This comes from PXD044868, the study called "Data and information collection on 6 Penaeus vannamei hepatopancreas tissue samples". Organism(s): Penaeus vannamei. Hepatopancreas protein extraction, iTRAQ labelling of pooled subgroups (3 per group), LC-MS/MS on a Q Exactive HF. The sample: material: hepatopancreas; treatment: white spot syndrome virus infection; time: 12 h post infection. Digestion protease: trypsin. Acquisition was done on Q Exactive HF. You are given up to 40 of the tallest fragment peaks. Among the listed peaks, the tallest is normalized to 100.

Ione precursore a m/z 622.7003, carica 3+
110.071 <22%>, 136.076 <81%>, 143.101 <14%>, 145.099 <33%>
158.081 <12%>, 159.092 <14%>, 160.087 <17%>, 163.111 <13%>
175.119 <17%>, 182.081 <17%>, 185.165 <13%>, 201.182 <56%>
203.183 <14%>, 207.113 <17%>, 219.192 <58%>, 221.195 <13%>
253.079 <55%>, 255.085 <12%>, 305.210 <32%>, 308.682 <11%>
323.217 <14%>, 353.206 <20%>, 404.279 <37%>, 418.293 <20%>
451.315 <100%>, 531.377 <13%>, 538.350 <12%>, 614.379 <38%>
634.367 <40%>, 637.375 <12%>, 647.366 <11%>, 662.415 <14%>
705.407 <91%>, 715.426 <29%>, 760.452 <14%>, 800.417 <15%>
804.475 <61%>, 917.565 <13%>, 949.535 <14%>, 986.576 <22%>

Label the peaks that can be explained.
y(1) = 451.32 | y(2) = 614.38 | y(3) = 715.43 | y(5) = 949.54 | b(1) = 404.28 | b(3) = 634.37 | b(4) = 705.41 | b(5) = 804.48 | b(6) = 917.57 | b(7)-H2O = 986.58 | imm(Y) = 136.08 | cleaved tag = 305.21

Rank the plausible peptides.
(+304.21)-VTEAVLSFTYK(+304.21) [secure, 99%]